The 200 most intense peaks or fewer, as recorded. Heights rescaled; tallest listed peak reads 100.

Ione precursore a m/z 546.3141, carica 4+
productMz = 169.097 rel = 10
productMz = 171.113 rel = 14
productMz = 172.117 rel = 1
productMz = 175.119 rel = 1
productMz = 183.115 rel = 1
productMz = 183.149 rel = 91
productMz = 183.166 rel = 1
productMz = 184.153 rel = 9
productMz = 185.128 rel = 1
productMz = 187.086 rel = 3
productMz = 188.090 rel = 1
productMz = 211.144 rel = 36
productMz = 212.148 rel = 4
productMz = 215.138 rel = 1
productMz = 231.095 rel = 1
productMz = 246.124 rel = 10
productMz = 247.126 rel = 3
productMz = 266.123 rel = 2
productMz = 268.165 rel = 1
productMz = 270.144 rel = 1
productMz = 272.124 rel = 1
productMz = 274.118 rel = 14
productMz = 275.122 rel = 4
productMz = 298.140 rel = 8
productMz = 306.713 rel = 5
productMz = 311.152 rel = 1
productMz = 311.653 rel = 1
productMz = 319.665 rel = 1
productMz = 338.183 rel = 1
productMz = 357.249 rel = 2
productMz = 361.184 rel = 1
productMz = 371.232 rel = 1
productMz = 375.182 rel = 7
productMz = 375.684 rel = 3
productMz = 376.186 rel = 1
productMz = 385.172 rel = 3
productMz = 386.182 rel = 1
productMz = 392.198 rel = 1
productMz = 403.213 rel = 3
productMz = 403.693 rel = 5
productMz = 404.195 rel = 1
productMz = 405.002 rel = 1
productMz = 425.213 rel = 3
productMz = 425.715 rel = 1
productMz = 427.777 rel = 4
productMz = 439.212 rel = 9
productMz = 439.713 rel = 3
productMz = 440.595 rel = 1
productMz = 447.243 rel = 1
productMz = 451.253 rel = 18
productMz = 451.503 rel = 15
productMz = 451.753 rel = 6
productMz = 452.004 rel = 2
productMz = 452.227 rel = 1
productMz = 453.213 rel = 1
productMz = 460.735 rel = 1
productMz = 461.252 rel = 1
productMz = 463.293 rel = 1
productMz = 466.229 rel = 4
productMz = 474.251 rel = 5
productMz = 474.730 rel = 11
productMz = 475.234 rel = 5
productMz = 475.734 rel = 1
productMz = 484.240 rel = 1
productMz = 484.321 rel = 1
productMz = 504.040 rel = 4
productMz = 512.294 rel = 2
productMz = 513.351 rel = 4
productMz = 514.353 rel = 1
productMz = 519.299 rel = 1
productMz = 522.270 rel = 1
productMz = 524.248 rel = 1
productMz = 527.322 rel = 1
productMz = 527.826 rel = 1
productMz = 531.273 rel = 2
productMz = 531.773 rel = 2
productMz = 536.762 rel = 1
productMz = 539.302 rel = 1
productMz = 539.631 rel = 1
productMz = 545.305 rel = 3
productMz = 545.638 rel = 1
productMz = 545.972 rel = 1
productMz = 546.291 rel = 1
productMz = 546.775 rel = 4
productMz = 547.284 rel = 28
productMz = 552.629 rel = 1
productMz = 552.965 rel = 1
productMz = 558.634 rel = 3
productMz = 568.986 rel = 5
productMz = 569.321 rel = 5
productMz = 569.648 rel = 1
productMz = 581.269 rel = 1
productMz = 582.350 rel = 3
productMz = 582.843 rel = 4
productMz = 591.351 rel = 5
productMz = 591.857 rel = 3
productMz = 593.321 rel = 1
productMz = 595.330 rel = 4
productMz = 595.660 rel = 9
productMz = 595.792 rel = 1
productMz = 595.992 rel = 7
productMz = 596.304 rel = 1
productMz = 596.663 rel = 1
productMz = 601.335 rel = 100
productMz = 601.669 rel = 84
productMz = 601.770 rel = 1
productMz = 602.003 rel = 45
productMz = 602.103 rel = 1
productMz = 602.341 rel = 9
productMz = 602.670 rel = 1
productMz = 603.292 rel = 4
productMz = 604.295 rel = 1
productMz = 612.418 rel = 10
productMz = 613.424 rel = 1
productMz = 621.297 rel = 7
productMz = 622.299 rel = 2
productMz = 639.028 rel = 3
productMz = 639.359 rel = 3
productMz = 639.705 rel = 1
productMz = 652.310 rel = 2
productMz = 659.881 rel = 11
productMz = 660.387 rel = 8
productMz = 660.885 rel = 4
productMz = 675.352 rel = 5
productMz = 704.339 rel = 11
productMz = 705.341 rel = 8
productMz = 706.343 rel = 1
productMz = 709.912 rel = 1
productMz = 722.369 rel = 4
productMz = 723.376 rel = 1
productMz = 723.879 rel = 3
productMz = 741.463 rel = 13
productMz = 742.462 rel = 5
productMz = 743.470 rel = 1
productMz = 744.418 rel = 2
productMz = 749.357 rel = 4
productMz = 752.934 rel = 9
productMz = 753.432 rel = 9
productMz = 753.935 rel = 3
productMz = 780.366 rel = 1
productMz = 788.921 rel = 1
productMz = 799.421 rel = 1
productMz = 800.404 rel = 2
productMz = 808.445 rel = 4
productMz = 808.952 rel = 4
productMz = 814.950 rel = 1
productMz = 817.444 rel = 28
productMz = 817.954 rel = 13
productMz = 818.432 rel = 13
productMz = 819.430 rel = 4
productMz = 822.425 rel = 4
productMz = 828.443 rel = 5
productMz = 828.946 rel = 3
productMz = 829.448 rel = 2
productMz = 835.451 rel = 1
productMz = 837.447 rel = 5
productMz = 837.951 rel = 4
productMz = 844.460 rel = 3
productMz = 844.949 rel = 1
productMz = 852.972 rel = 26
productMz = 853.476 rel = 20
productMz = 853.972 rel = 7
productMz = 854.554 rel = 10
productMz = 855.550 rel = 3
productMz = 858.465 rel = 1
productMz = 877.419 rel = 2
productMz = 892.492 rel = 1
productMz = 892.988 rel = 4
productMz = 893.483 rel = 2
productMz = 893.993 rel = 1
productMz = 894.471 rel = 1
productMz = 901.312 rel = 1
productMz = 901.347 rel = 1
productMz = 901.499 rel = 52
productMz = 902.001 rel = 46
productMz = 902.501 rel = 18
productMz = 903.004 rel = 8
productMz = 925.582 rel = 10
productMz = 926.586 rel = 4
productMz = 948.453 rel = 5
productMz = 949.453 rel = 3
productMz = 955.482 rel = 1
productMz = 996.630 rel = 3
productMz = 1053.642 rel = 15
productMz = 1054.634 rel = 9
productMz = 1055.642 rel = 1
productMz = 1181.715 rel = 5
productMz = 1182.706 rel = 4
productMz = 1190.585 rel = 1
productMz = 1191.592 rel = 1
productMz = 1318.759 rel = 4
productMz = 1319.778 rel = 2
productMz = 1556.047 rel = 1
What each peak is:
y3	357.249
y4	513.351
y5	612.418
y5(2+)	306.713
y6	741.463
y6(2+)	371.232
y7	854.554
y7(2+)	427.777
y8	925.582
y8(2+)	463.293
y9	996.630
y10	1053.642
y10(2+)	527.322
y11(2+)	591.351
y12	1318.759
y12(2+)	659.881
y14(2+)	752.934
y16(2+)	852.972
y16(3+)	568.986
y17(2+)	901.499
y17(3+)	601.335
y18(3+)	639.028
b2	171.113
b3	268.165
b17(2+)	835.451
y11-18(2+)	582.350
y11-17(2+)	582.843
y14-17(2+)	744.418
y15-18(2+)	808.445
y16-17(2+)	844.460
y17-18(2+)	892.492
y17-17(2+)	892.988
int PA	169.097
int PL-28	183.149
int AL	185.128
int PL	211.144
int HQ	266.123
int PAE	298.140
int PAES	385.172
int SVHQ	452.227
int PAESV	484.240
int PAESVH	621.297
b2 isotope	172.117
int PL-28 isotope	184.153
int PL isotope	212.148
y4 isotope	514.353
y10(2+) isotope	527.826
y16(3+) isotope	569.321
y11(2+) isotope	591.857
y17(3+) isotope	601.669
y17(3+) 2nd isotope	602.003
y17(3+) 3rd isotope	602.341
y5 isotope	613.424
int PAESVH isotope	622.299
y18(3+) isotope	639.359
y12(2+) isotope	660.387
y12(2+) 2nd isotope	660.885
y6 isotope	742.462
y6 2nd isotope	743.470
y14(2+) isotope	753.432
y14(2+) 2nd isotope	753.935
y15-18(2+) isotope	808.952
y16(2+) isotope	853.476
y16(2+) 2nd isotope	853.972
y7 isotope	855.550
y17-17(2+) isotope	893.483
y17(2+) isotope	902.001
y17(2+) 2nd isotope	902.501
y17(2+) 3rd isotope	903.004
y8 isotope	926.586
Candidate: AVPLPAESVHQGAALEVRPLK, 0.99
Calculated mass: 2181.2270 Da; Explained intensity: 66%; Bond coverage: 15 of 20; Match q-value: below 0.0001; Source protein: RNA methyltransferase, TrmH family, group 3 (Pden_3826, A1B8P8); Protein positions: 81-101; Stretches of unproven order: A1-V2, A6-E7, S8-V9, P19-K21

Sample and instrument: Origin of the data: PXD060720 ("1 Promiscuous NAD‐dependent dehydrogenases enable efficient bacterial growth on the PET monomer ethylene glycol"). The sample was obtained from Paracoccus denitrificans SD1. Sample conditions: material: cells. The peptides result from digestion with trypsin. The instrument was Orbitrap Exploris 480, and the fragmentation method was HCD.